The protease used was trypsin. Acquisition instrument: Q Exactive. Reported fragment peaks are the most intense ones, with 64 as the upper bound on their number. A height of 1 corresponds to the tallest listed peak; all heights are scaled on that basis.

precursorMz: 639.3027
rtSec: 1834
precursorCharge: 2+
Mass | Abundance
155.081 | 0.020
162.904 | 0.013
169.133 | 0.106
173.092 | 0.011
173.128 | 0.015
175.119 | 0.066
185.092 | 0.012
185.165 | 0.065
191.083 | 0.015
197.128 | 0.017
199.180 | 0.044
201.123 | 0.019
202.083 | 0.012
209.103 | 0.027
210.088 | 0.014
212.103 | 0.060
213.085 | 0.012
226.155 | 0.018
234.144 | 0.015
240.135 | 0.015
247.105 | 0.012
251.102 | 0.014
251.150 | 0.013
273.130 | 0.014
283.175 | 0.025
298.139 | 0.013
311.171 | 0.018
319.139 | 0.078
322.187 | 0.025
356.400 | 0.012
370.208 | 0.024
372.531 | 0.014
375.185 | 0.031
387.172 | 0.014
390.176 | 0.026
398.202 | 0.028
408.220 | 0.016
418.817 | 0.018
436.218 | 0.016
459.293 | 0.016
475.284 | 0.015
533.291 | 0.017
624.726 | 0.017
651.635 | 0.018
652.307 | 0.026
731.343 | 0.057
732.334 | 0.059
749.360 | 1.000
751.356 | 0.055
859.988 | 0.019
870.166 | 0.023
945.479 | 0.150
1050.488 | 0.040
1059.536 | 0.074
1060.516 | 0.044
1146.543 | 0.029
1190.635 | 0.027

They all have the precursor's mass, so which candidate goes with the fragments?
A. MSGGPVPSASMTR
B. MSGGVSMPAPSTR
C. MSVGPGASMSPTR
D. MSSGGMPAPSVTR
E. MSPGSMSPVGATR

Best fit: A
How many b and y ions does each candidate match? 7 for A, 4 for B, 5 for C, 3 for D and 3 for E.

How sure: 99%
Fragment ions: 155.081 is internal-GP; 169.133 is internal-PV-CO; 175.119 is y1; 185.092 is internal-PS; 191.083 is a2; 197.128 is internal-PV; 202.083 is internal-SGG; 212.103 is internal-GGP; 311.171 is internal-GGPV; 375.185 is y7^2+; 390.176 is y3-NH3; 652.307 is y6; 731.343 is y7-H2O; 732.334 is y7-NH3; 749.360 is y7; 945.479 is y9; 1059.536 is y11; 1146.543 is y12